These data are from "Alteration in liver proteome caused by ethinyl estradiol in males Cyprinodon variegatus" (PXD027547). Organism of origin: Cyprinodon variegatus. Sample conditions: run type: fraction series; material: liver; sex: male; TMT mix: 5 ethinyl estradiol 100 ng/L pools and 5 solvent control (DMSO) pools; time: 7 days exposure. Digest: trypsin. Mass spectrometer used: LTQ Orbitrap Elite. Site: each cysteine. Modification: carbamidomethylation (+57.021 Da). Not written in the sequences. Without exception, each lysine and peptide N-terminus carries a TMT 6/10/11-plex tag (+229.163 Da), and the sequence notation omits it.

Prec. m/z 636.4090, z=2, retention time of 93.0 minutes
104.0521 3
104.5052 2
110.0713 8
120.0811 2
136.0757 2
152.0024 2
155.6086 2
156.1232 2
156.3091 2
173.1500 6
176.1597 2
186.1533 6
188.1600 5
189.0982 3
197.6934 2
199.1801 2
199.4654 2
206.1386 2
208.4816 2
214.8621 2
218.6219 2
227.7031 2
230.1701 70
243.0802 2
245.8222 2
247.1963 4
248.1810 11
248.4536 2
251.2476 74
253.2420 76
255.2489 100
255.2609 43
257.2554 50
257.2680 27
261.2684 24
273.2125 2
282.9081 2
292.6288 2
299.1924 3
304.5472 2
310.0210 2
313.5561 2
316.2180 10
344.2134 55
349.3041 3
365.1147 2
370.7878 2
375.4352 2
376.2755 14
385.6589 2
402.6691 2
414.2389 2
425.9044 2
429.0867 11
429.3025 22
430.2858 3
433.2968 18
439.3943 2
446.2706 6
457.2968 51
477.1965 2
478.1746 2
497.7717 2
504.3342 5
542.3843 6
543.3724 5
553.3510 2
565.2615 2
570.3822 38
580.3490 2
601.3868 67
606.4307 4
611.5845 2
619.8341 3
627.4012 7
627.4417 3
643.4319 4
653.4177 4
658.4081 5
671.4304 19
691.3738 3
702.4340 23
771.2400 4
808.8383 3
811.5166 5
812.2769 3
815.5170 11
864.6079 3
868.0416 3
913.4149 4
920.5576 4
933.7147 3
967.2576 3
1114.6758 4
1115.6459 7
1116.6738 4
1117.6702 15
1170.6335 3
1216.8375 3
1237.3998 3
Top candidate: NLLTPAGK
Reliability: firm
Monoisotopic mass: 1270.8015 Da
Precursor mass error: +1.6 ppm
Bond coverage: 7 of 7
Annotated peaks: 230.1701 intact tag; 601.3868 y4; 344.2134 b1; 457.2968 b2; 570.3822 b3; 702.4340 y5; 429.3025 a2; 671.4304 b4; 433.2968 y2; 376.2755 y1; 815.5170 y6; 316.2180 a1; 627.4012 parent-H2O++; 542.3843 a3; 504.3342 y3; 653.4177 b4-H2O; 643.4319 a4; 553.3510 b3-NH3